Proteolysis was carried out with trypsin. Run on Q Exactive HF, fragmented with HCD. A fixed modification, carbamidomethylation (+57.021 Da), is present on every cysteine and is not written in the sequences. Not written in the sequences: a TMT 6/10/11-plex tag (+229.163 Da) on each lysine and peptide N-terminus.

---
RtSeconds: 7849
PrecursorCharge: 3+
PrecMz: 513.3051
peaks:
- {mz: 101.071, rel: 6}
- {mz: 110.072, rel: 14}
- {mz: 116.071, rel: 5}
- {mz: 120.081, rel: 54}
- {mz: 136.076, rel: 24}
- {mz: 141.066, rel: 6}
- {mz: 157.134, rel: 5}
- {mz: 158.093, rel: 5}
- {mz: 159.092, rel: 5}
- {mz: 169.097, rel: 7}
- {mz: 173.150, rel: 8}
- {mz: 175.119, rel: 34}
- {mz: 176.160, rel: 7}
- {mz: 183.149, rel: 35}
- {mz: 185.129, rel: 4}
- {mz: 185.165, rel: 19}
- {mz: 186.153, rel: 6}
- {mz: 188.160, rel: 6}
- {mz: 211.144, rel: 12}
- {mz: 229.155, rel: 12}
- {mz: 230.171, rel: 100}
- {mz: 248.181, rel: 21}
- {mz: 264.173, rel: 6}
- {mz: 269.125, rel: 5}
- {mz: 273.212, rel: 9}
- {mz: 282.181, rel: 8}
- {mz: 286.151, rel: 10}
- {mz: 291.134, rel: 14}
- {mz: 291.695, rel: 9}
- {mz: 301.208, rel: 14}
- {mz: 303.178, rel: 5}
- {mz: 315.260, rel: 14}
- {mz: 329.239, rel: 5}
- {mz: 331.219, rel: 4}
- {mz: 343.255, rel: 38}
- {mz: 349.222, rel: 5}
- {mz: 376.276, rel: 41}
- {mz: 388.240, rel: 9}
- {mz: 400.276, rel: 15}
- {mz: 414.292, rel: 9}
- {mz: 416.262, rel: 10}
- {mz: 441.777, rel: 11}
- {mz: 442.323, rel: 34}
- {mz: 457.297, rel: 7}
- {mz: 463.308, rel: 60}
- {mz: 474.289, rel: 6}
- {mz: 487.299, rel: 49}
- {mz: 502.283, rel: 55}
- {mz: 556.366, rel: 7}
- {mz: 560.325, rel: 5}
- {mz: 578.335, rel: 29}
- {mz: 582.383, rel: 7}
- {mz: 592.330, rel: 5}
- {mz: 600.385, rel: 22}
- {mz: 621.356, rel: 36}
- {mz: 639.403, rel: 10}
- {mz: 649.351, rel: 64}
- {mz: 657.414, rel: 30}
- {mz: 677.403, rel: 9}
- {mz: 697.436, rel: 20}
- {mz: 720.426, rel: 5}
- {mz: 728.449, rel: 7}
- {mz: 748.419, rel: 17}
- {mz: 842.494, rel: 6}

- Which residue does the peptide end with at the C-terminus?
  It is lysine (K).

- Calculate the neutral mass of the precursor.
  That works out to 1536.893 Da: (m/z − 1.00728) × 3.

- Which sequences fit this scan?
  ASNFVIVDSK (near certain, 99%)

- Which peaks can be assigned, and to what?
  376.276 = y1, 463.308 = y2, 578.335 = y3, 677.403 = y4, 301.208 = b1, 388.240 = b2, 502.283 = b3, 649.351 = b4, 748.419 = b5, 560.325 = y3-H2O, 273.212 = a1, 474.289 = a3, 621.356 = a4, 720.426 = a5, 120.081 = F immonium, 230.171 = whole tag
Likely co-fragmented peptide: LVASGANPIALQR, charge 3, m/z 513.65; its peaks: 175.119 = y1, 303.178 = y2, 416.262 = y3, 442.323 = b2, 487.299 = y4, 600.385 = y5, 657.414 = b5, 697.436 = y6, 728.449 = b6, 842.494 = b7